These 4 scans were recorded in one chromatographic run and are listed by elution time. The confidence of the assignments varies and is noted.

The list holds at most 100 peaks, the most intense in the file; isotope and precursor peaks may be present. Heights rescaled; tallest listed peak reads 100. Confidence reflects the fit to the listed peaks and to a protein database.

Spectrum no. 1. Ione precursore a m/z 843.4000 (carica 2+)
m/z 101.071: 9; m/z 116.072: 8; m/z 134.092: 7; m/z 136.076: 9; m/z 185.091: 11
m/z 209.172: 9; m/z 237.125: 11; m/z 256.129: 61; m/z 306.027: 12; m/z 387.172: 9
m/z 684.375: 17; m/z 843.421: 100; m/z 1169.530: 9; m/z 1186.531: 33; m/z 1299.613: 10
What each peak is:
185.091: b2+
256.129: b3+
387.172: b4+
684.375: y6+
1169.530: y11-NH3+
1186.531: y11+
1299.613: y12+
Proposed peptide: (+26)-SAAMLGNSEDHTALSR (0.40)

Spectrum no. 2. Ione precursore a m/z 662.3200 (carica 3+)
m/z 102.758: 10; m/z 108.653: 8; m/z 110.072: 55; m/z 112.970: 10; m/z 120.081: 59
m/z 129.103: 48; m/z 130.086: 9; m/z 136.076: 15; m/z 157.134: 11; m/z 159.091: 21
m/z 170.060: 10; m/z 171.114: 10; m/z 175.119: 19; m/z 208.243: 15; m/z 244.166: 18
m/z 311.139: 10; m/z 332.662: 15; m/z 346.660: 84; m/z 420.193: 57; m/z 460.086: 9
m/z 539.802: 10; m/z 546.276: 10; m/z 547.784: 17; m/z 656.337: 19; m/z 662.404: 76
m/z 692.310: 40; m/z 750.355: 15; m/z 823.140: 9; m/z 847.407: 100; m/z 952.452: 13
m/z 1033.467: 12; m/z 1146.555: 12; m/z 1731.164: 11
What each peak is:
110.072: immonium H
120.081: immonium F
159.091: immonium W
175.119: y1+
346.660: b6++
420.193: b7++
692.310: b6+
750.355: y7+
847.407: y8+
952.452: b8+
1033.467: y9+
1146.555: y10+
Proposed peptide: (+26)-RDEAGHFLWPGFGENAR (0.30)

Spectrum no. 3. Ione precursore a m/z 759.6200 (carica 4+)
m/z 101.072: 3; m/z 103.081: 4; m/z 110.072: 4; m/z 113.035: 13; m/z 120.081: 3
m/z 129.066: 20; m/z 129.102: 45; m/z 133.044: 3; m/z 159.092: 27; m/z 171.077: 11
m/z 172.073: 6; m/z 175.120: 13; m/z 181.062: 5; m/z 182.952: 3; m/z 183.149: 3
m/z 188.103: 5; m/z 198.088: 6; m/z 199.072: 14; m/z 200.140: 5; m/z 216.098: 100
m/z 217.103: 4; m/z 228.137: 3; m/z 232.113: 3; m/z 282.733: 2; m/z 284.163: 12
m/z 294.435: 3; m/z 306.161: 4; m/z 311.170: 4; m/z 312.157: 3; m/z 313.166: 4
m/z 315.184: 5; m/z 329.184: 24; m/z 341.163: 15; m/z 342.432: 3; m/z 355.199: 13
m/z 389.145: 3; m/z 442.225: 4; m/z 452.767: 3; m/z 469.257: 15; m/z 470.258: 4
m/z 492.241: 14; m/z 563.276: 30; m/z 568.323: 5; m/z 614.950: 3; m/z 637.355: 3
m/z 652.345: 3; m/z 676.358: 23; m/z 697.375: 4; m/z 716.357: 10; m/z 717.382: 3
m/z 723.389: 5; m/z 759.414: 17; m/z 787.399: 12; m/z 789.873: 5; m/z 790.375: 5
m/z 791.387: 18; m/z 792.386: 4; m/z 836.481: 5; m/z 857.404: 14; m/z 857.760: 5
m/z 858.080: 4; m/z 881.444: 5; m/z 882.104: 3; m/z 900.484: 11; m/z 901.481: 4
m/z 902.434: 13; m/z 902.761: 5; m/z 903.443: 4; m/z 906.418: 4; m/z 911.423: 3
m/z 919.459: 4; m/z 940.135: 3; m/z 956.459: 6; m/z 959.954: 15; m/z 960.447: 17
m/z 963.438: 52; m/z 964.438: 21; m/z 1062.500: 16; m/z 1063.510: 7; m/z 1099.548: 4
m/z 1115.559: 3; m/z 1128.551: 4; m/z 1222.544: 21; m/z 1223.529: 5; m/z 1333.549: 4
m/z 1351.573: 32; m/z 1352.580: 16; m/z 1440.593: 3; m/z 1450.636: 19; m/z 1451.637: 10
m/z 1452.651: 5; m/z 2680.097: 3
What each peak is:
133.044: immonium C(cam)
159.092: immonium W
175.120: y1+
188.103: a2+
198.088: b2-H2O+
199.072: b2-NH3+
200.140: internal-NL-CO
216.098: b2+
217.103: b2+ isotope
228.137: internal-NL
306.161: y2+
311.170: b3-H2O+
312.157: b3-NH3+
315.184: internal-WK
329.184: b3+
341.163: internal-PGW
469.257: internal-PGWK
470.258: internal-PGWK isotope
492.241: y3+
563.276: y4+
568.323: internal-PGWKV
676.358: y5+
789.873: y13++
790.375: y13++ isotope
791.387: y6+
792.386: y6+ isotope
902.434: y23+++
902.761: y23+++ isotope
906.418: y7+
911.423: y15++
940.135: y24+++
959.954: y16++
963.438: y8+
964.438: y8+ isotope
1062.500: y9+
1063.510: y9+ isotope
1115.559: b10+
1222.544: y10+
1333.549: y11-H2O+
1351.573: y11+
1352.580: y11+ isotope
1450.636: y12+
1451.637: y12+ isotope
1452.651: y12+ 2nd isotope
Proposed peptide: TNLAMM(ox)RPALPGWKVEC(cam)VGDDIAWMR picked at isotope +2 (0.55); or TNLAM(ox)MRPALPGWKVEC(cam)VGDDIAWMR picked at isotope +2 (0.45)

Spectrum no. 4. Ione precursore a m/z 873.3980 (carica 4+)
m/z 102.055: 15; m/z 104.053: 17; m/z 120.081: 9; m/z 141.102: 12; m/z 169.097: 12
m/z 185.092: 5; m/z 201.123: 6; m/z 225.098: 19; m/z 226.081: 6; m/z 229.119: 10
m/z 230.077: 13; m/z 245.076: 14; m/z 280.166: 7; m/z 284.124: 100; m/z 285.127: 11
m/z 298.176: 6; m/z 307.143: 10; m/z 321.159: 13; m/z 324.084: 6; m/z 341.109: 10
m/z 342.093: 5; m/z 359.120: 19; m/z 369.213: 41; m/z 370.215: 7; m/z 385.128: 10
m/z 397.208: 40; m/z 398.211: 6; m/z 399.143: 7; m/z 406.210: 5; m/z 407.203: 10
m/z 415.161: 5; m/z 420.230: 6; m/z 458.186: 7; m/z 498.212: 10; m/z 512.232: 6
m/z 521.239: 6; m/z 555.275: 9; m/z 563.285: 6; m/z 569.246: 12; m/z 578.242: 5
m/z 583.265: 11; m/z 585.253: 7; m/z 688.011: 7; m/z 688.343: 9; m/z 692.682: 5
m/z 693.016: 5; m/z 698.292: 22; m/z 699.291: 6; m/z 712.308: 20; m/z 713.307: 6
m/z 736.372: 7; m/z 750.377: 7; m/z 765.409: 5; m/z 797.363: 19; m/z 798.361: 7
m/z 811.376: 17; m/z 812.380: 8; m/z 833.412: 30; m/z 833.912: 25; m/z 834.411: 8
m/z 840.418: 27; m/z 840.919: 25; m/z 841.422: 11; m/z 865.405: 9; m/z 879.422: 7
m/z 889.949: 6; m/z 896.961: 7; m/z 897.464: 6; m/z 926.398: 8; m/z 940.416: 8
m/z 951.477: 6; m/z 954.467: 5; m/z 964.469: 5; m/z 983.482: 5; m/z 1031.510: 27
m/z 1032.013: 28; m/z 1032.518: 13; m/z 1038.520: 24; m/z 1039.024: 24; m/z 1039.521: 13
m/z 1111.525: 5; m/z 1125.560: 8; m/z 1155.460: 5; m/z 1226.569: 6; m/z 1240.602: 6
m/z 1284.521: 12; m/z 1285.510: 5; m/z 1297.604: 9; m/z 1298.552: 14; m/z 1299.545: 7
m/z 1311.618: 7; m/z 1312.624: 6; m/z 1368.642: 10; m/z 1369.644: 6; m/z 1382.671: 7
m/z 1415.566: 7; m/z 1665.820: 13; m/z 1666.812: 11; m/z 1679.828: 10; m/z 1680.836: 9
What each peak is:
102.055: immonium E
104.053: immonium M
120.081: immonium F
225.098: b2+
280.166: internal-LPS-H2O
284.124: internal-PAD
285.127: internal-PAD isotope
298.176: internal-LPS
321.159: y2+
341.109: internal-END-H2O
359.120: internal-END
369.213: internal-PSLA
370.215: internal-PSLA isotope
385.128: b3+
397.208: internal-PADL
398.211: internal-PADL isotope
415.161: internal-MPAD
420.230: y3+
458.186: internal-VEND
498.212: b4+
555.275: internal-PSLAAD
563.285: y9++
569.246: b5+
578.242: b10++
692.682: y19+++
693.016: y19+++ isotope
698.292: b6+
699.291: b6+ isotope
736.372: y20+++
750.377: y6+
797.363: b7+
798.361: b7+ isotope
840.418: y15++
840.919: y15++ isotope
841.422: y15++ 2nd isotope
879.422: y7+
896.961: y16++
897.464: y16++ isotope
926.398: b8+
954.467: y17++
1038.520: y19++
1039.024: y19++ isotope
1039.521: y19++ 2nd isotope
1125.560: y9+
1155.460: b10+
1240.602: y10+
1284.521: b11+
1297.604: b24-H2O++
1311.618: y11+
1312.624: y11+ isotope
1382.671: y12+
1415.566: b12+
1679.828: y15+
1680.836: y15+ isotope
Proposed peptide: SHC(cam)IAEVENDEMPADLPSLAADFVESKDVC(pam)K (0.75)

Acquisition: Taxon: Homo sapiens. Digestion of the proteins employed trypsin. Acquisition was done on Q Exactive HF.